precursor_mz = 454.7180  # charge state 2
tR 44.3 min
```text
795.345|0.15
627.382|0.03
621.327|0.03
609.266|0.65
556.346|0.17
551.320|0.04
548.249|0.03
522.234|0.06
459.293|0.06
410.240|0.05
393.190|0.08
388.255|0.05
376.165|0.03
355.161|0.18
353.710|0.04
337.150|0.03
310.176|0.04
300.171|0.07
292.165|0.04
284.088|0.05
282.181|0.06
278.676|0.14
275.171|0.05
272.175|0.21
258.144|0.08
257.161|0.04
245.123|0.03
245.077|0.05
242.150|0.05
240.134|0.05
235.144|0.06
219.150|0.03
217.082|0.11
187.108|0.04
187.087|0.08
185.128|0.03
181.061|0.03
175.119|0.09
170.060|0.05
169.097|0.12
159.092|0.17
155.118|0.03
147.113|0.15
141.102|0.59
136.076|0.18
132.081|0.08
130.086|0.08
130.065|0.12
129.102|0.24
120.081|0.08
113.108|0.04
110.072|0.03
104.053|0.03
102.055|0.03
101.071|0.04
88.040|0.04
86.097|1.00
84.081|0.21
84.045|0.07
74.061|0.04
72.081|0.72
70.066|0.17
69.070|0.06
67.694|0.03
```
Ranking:
#1 IWSEMSR (prob. 99%)
Modified residues: none
Monoisotopic mass: 907.4222 Da
Share of listed intensity explained: 35%
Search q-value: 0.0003
Source protein: Alpha-xylosidase (PBR_1772, D8DW61)
Organism: Segatella baroniae
Annotated peaks:
84.045	immonium E-H2O
86.097	immonium L/I
102.055	immonium E
104.053	immonium M
159.092	immonium W
175.119	y1
245.123	y2-NH3
272.175	a2
300.171	b2
376.165	y3-NH3
393.190	y3
522.234	y4
609.266	y5
795.345	y6
Likely also present: VYKETIAPALQK, charge 3, m/z 454.27; its peaks: y1 147.113, y2 275.171, y3 388.255, y4 459.293, y5 556.346, b5 621.327, y6 627.382

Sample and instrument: Sample source (organism): Segatella baroniae B14. Recorded for this sample: strain: B14; material: cells; medium: M2-B. Protein digestion was performed with trypsin. Note that the data were acquired on Q Exactive HF with HCD fragmentation.